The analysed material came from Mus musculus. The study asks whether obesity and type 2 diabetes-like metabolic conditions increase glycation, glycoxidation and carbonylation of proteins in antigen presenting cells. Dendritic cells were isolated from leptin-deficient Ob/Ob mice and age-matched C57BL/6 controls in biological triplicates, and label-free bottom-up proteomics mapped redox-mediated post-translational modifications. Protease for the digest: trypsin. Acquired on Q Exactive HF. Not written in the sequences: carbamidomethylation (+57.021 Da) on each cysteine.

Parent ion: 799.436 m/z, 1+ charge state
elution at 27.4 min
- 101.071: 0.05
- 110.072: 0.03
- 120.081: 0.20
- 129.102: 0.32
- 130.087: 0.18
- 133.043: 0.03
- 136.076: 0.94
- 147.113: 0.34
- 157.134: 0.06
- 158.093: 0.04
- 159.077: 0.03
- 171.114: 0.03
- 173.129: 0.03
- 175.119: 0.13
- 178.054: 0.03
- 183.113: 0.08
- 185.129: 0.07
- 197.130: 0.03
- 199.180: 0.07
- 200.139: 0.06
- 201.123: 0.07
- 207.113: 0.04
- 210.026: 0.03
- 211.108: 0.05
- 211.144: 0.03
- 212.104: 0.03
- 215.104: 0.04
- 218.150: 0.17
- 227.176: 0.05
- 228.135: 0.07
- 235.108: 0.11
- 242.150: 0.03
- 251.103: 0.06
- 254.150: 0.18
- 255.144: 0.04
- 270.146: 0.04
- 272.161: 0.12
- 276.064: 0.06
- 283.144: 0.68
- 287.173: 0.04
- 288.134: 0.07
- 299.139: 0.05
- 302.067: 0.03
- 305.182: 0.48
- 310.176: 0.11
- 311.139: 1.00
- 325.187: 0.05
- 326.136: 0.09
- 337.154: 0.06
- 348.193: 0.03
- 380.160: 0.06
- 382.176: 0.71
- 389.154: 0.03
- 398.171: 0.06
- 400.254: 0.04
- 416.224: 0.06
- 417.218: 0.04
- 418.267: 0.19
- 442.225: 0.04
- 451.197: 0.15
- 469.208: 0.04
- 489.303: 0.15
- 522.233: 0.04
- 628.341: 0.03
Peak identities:
147.11	y1 +K
218.15	y2 +A
305.18	y3 +S
418.27	y4 +L
489.30	y5 +A
311.14	b2 +FY
382.18	b3 +A
129.10	y1-H2O
200.14	y2-H2O
287.17	y3-H2O
400.25	y4-H2O
283.14	a2
157.13	int. AL-CO
159.08	int. SA
173.13	int. LS-CO
183.11	int. LS-H2O
185.13	int. AL
201.12	int. LS
207.11	int. YA-CO
235.11	int. YA
254.15	int. ALS-H2O
272.16	int. ALS
348.19	int. YAL
120.08	F immonium
136.08	Y immonium
What it could be:
- FYALSAK: 0.98
Modifications: none
Theoretical neutral mass: 798.4276 Da
Taxon: Mus musculus
Observed mass: 798.429 Da